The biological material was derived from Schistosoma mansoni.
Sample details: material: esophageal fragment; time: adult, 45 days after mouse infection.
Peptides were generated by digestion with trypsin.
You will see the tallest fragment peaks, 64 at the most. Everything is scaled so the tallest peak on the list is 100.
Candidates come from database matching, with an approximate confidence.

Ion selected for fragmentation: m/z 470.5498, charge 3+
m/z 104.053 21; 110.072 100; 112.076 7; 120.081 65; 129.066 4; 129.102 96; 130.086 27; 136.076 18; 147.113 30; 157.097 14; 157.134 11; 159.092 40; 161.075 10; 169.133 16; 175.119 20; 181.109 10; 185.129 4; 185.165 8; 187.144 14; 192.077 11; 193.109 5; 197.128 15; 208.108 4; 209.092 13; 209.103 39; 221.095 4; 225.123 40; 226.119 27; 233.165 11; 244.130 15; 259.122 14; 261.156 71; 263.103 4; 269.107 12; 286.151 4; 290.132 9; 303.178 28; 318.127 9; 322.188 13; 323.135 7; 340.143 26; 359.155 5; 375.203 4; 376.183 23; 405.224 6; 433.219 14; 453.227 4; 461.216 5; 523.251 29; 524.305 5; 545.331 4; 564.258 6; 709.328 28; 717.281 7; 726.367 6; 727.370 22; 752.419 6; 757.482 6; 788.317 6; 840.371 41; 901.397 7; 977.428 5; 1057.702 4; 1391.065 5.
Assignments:
147.11 → y1 +K
261.16 → y2 +N
376.18 → y3 +D
523.25 → y4 +F
709.33 → y5 +W
840.37 → y6 +M
977.43 → y7 +H
129.10 → y1-H2O
130.09 → y1-NH3
244.13 → y2-NH3
359.16 → y3-NH3
221.10 → a2
157.13 → int IA-CO
181.11 → int AH-CO
185.13 → int IA
209.10 → int AH
263.10 → int FD
269.11 → int HM
290.13 → int MW-CO
318.13 → int MW
322.19 → int IAH
340.14 → int AHM
453.23 → int IAHM
104.05 → immonium M
110.07 → immonium H
120.08 → immonium F
159.09 → immonium W
Assignment: M[Oxidation]TIAHMWFDNK
ID confidence: 99%
Competing matches: -
Mods: oxidation on M1; Precursor error: +0.6 ppm; Matched intensity: 65%; Backbone bonds with an ion: 7 of 10; Observed mass: 1408.628 Da